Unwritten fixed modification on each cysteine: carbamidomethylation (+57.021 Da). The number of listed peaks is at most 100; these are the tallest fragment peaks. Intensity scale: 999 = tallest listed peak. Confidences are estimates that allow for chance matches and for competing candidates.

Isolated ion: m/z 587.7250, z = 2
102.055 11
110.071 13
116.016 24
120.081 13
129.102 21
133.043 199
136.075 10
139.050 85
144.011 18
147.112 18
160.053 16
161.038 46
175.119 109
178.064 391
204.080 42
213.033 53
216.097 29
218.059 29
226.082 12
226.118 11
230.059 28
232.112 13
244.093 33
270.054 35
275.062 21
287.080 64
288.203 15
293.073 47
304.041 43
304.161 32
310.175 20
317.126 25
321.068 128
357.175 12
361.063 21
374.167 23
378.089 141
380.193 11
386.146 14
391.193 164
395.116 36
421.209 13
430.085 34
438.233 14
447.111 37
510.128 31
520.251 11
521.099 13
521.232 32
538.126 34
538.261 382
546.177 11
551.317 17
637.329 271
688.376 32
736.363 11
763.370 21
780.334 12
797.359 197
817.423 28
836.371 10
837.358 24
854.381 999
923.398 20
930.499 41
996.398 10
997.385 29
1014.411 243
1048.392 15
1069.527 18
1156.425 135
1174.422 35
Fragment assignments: y1 +R (175.119), y2 +E (304.161), y3 +S (391.193), y4 +F (538.261), y5 +V (637.329), y6 +C (797.359), y7 +G (854.381), y8 +C (1014.411), b2 +CC (321.068), b3 +G (378.089), y3-NH3 (374.167), y4-H2O (520.251), y4-NH3 (521.232), y6-NH3 (780.334), y7-H2O (836.371), y7-NH3 (837.358), y8-H2O (996.398), y8-NH3 (997.385), a1 (133.043), a2 (293.073), int CG (218.059), int GCV (317.126), imm(E) (102.055), imm(F) (120.081)
Top hit: CCGCVFSER (99%)
Elemental formula: C45H71N15O16S3 | Precursor error: -0.9 ppm | Explained intensity: 65% | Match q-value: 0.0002 | Measured neutral mass: 1173.435 Da | Order not shown by the fragments: none

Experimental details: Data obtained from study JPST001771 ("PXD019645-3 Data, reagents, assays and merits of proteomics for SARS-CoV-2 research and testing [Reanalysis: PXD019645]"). Conditions of this sample: material: cells. Digested with trypsin. The instrument in this experiment was Orbitrap Fusion Lumos.